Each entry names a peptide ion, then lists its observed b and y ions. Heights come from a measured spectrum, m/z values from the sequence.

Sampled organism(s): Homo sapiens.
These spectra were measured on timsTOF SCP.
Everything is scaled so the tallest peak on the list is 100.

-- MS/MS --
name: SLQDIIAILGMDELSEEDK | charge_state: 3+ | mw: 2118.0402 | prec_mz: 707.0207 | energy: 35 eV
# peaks
	1152.473 / 17 y10
	1095.451 / 31 y9
	1024.604 / 7 b10
	967.582 / 43 b9
	964.411 / 39 y8
	854.498 / 32 b8
	849.384 / 35 y7
	741.414 / 93 b7
	720.341 / 21 y6
	670.377 / 37 b6
	633.282 / 50 y11^2+
	607.257 / 100 y5
	557.293 / 62 b5
	548.229 / 39 y9^2+
	520.225 / 56 y4
	444.209 / 41 b4
	391.182 / 33 y3
	329.182 / 38 b3
	262.140 / 36 y2

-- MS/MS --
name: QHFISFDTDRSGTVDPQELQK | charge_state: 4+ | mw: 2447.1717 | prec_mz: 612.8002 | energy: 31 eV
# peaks
	966.448 / 49 b17^2+
	875.405 / 30 b7
	857.436 / 26 y7
	853.892 / 37 b15^2+
	844.908 / 6 y15^2+
	796.379 / 62 b14^2+
	787.394 / 100 y14^2+
	760.378 / 33 b6
	746.844 / 53 b13^2+
	742.409 / 84 y6
	696.321 / 50 b12^2+
	645.357 / 49 y5
	624.294 / 44 b10^2+
	613.309 / 57 b5
	526.277 / 28 b4
	517.298 / 62 y4
	429.222 / 70 y7^2+
	388.255 / 45 y3
	371.708 / 77 y6^2+
	275.171 / 55 y2
	266.125 / 13 b2

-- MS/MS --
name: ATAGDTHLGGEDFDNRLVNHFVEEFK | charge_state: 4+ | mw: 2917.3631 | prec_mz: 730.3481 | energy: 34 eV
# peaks
	1133.050 / 55 y19^2+
	1076.508 / 97 y18^2+
	1047.998 / 78 y17^2+
	992.461 / 84 b19^2+
	935.440 / 72 b18^2+
	897.452 / 100 y14^2+
	709.383 / 65 y11^2+
	654.284 / 31 b7
	651.335 / 90 y5
	552.266 / 43 y4
	517.225 / 41 b6
	468.235 / 98 y7^2+
	416.178 / 51 b5
	294.181 / 50 y2

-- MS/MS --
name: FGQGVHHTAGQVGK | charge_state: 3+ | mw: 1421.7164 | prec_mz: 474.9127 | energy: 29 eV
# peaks
	864.411 / 48 b8
	797.426 / 49 y8
	638.331 / 73 y13^2+
	559.320 / 66 y6
	545.791 / 100 y11^2+
	467.746 / 65 y9^2+
	333.156 / 53 b3
	303.203 / 54 y3

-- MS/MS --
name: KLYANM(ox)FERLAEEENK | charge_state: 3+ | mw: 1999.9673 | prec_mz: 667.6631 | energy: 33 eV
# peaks
	936.943 / 54 y15^2+
	927.938 / 81 b15^2+
	880.401 / 79 y14^2+
	870.917 / 86 b14^2+
	832.405 / 41 y7
	806.395 / 42 b13^2+
	798.870 / 83 y13^2+
	763.351 / 51 y12^2+
	741.874 / 100 b12^2+
	737.365 / 32 b6
	719.321 / 38 y6
	706.330 / 80 y11^2+
	677.353 / 70 b11^2+
	648.284 / 28 y5
	590.330 / 38 b5
	585.292 / 74 b9^2+
	519.241 / 54 y4
	476.287 / 54 b4
	405.250 / 85 b3
	390.198 / 52 y3
	261.156 / 75 y2

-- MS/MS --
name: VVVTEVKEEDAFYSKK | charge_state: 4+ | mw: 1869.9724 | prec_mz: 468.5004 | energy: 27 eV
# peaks
	987.478 / 8 y8
	858.436 / 69 y7
	787.391 / 83 y13^2+
	743.409 / 51 y6
	672.372 / 8 y5
	622.812 / 100 y10^2+
	525.303 / 74 y4
	362.240 / 10 y3

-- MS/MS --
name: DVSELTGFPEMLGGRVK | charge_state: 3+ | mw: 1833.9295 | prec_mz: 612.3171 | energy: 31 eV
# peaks
	1291.683 / 82 y12
	1206.535 / 7 b11
	986.545 / 72 y9
	889.492 / 42 y8
	810.924 / 59 y15^2+
	767.408 / 77 y14^2+
	760.450 / 60 y7
	702.887 / 92 y13^2+
	702.330 / 72 b7
	646.345 / 80 y12^2+
	595.821 / 100 y11^2+
	544.261 / 56 b5
	516.325 / 79 y5
	493.776 / 68 y9^2+
	459.304 / 56 y4

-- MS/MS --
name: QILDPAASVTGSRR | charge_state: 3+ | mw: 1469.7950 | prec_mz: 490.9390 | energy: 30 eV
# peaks
	904.496 / 23 y9
	833.459 / 35 y8
	709.388 / 44 b7
	671.875 / 85 y13^2+
	615.333 / 100 y12^2+
	576.321 / 38 y5
	558.791 / 47 y11^2+
	501.278 / 77 y10^2+
	475.274 / 53 y4
	452.752 / 30 y9^2+
	417.233 / 92 y8^2+
	381.714 / 53 y7^2+
	331.220 / 84 y2
	242.150 / 42 b2

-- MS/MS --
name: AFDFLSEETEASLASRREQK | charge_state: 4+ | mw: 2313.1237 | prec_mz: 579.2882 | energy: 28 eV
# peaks
	939.409 / 23 b8
	917.469 / 57 y16^2+
	860.927 / 36 y15^2+
	817.411 / 69 y14^2+
	752.889 / 71 y13^2+
	688.368 / 53 y12^2+
	681.324 / 33 b6
	637.844 / 43 y11^2+
	594.292 / 15 b5
	573.323 / 92 y10^2+
	537.804 / 100 y9^2+
	481.208 / 34 b4
	402.228 / 34 y6^2+
	334.140 / 37 b3
	219.113 / 25 b2

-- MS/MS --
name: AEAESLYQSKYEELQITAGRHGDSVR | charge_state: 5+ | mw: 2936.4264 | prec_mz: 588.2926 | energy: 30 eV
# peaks
	1023.522 / 13 y18^2+
	980.006 / 24 y17^2+
	915.958 / 28 y16^2+
	892.405 / 14 b8
	821.386 / 26 b14^2+
	764.346 / 24 b7
	705.384 / 28 y13^2+
	670.327 / 27 y6
	648.842 / 24 y12^2+
	601.283 / 17 b6
	584.813 / 54 y11^2+
	554.269 / 17 b10^2+
	533.268 / 26 y5
	528.271 / 100 y10^2+
	477.747 / 37 y9^2+
	442.228 / 28 y8^2+
	361.219 / 10 y3

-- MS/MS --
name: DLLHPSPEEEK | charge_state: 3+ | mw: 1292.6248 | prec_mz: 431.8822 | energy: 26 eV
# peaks
	1018.484 / 7 b9
	952.437 / 6 y8
	889.441 / 10 b8
	815.378 / 94 y7
	718.325 / 29 y6
	663.346 / 7 b6
	631.293 / 100 y5
	589.806 / 24 y10^2+
	534.241 / 33 y4
	533.264 / 23 y9^2+
	479.261 / 17 b4
	476.722 / 12 y8^2+
	445.224 / 7 b8^2+
	408.193 / 23 y7^2+
	405.198 / 21 y3
	359.666 / 21 y6^2+
	332.177 / 21 b6^2+
	316.150 / 43 y5^2+
	276.155 / 23 y2
	229.118 / 13 b2
	203.103 / 13 y3^2+

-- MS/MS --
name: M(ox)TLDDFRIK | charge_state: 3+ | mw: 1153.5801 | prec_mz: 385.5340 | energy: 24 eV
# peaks
	793.420 / 100 y6
	678.393 / 97 y5
	592.228 / 46 b5
	563.366 / 50 y4
	504.745 / 54 b8^2+
	416.298 / 36 y3
	397.214 / 89 y6^2+
	282.187 / 97 y4^2+

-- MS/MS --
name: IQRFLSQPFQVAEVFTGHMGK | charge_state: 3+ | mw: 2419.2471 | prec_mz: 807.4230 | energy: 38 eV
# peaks
	1175.588 / 30 y11
	876.440 / 47 y8
	873.494 / 97 b7
	822.449 / 89 b14^2+
	777.371 / 74 y7
	745.436 / 92 b6
	708.393 / 79 b12^2+
	658.404 / 23 b5
	623.341 / 100 b10^2+
	559.311 / 89 b9^2+
	545.319 / 36 b4

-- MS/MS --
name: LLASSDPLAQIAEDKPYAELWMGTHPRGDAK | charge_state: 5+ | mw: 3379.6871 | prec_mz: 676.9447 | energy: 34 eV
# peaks
	1193.086 / 54 y21^2+
	1036.505 / 100 y18^2+
	996.536 / 57 b10
	978.991 / 78 y17^2+
	938.480 / 75 y9
	914.944 / 75 y16^2+
	797.440 / 55 b8
	780.411 / 40 y7
	684.846 / 57 y12^2+
	684.356 / 63 b7
	643.352 / 57 y6
	628.304 / 59 y11^2+
	587.304 / 64 b6
	546.299 / 46 y5
	535.264 / 22 y10^2+
	469.744 / 76 y9^2+
	322.180 / 91 y6^2+
	218.150 / 63 y2